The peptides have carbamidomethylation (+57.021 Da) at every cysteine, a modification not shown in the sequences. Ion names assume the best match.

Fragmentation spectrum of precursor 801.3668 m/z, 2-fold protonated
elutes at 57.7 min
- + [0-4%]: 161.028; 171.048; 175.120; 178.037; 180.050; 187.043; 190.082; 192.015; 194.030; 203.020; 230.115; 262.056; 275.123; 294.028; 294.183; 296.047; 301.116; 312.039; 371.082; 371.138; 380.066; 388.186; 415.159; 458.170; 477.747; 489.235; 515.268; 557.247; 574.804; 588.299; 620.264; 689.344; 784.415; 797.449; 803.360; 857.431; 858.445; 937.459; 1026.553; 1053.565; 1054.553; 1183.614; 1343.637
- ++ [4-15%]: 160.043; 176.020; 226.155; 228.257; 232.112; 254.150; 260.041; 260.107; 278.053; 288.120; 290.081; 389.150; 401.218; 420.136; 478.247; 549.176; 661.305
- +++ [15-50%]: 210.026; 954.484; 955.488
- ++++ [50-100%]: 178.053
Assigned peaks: 175.120 (y1), 661.305 (y5), 857.431 (y7), 954.484 (y8), 477.747 (y8++), 1053.565 (y9), 260.107 (b2), 420.136 (b3), 549.176 (b4), 937.459 (y8-NH3), 232.112 (a2)
Shortlist: {"CVCEVPPVPTCQR": "99%"}
Modified residues: only the fixed ones
Chemical formula: C65H108N20O21S3
Calculated monoisotopic mass: 1600.7160 Da
Precursor mass error: +1.9 ppm
Source protein: phospholipase A1 (DBV15_02454, A0A4S2KVT0)
Protein positions: 300-312
Precursor neutral mass: 1600.719 Da
Order taken from the database: C1-V2, P7-V8, P9-Q12

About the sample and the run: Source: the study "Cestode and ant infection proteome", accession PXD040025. Organism(s): Temnothorax nylanderi. Haemolymph in ammonium bicarbonate, reduced (DTT), alkylated (iodoacetamide), LysC/trypsin digested, C18 StageTip; nanoLC 50 cm C18, 90 min gradient, Orbitrap Exploris 480 Top20 DDA with HCD. Proteins were cut into peptides with trypsin. Peptide fragmentation: HCD.